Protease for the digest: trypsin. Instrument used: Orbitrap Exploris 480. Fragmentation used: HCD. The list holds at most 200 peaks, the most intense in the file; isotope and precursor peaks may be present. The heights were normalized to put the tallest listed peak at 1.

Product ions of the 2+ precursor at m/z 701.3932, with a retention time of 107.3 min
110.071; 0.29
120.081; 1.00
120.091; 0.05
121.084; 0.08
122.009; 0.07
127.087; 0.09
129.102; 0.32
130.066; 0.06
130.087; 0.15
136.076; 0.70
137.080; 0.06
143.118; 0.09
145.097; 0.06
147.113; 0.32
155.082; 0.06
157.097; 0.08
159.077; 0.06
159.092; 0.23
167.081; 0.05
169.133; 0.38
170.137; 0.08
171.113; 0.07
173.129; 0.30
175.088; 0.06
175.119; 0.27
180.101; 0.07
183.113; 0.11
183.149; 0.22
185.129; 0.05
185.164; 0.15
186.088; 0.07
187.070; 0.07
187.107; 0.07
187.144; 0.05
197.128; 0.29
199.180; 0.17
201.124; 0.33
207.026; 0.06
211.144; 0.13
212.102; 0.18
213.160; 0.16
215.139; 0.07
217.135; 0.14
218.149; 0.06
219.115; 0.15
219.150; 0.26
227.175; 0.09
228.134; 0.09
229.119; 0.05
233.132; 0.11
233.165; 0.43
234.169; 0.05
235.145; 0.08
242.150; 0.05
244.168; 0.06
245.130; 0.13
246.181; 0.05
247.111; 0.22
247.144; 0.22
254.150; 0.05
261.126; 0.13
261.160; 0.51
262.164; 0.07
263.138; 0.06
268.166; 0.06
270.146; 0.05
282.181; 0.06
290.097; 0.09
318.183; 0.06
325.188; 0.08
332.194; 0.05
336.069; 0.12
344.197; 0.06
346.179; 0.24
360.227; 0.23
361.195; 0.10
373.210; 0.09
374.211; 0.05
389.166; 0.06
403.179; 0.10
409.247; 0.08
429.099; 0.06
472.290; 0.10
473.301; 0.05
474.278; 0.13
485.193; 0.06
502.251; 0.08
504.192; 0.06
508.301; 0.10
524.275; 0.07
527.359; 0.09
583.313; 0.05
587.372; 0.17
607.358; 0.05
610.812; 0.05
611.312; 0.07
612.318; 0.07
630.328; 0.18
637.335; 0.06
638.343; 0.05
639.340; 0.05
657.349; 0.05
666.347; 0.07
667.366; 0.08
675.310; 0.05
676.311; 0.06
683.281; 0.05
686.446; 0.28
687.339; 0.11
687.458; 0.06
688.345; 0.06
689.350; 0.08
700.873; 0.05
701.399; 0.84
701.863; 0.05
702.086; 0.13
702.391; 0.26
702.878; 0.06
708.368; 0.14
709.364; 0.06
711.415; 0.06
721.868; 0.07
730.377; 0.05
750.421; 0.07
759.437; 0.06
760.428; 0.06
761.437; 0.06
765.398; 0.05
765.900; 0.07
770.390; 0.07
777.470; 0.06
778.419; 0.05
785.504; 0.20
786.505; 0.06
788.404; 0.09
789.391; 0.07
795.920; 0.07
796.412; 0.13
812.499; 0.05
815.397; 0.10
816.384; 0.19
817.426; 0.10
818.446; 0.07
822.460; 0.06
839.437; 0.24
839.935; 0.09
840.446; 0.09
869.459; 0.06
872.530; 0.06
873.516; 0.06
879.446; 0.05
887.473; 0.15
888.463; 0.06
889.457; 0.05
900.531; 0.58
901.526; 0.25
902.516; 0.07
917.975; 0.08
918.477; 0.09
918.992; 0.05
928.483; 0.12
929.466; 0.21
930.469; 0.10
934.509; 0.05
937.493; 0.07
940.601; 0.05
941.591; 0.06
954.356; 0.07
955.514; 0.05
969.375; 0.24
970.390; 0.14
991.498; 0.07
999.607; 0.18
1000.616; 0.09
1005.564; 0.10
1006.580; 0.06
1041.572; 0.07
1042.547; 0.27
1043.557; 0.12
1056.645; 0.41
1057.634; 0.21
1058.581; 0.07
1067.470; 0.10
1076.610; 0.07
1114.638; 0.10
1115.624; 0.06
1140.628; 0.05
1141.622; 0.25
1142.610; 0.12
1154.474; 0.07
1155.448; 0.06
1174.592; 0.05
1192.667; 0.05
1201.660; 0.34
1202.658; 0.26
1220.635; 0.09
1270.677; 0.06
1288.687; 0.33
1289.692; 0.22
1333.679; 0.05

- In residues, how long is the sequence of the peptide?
  Peptide length = 12 residues.

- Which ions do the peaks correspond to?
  {"175.119": "y1", "361.195": "y2", "474.278": "y3", "587.372": "y4", "686.446": "y5", "785.504": "y6", "900.531": "y7", "999.607": "y8", "1114.638": "y9", "1201.660": "y10", "1288.687": "y11", "201.124": "b2", "403.179": "b4", "502.251": "b5", "928.483": "b9", "1041.572": "b10", "1270.677": "y11-H2O", "183.113": "b2-H2O", "270.146": "b3-H2O", "173.129": "a2", "290.097": "SSD internal", "389.166": "SSDV internal", "159.092": "Imm-W", "786.505": "y6 13C", "1000.616": "y8 13C", "1202.658": "y10 13C", "1289.692": "y11 13C"}

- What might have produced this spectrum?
  ISSDVDVVLLWR, probability 99%

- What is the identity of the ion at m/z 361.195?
  m/z 361.195 represents y2, namely the last 2 residues (WR), charge 1+.

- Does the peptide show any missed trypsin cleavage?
  No.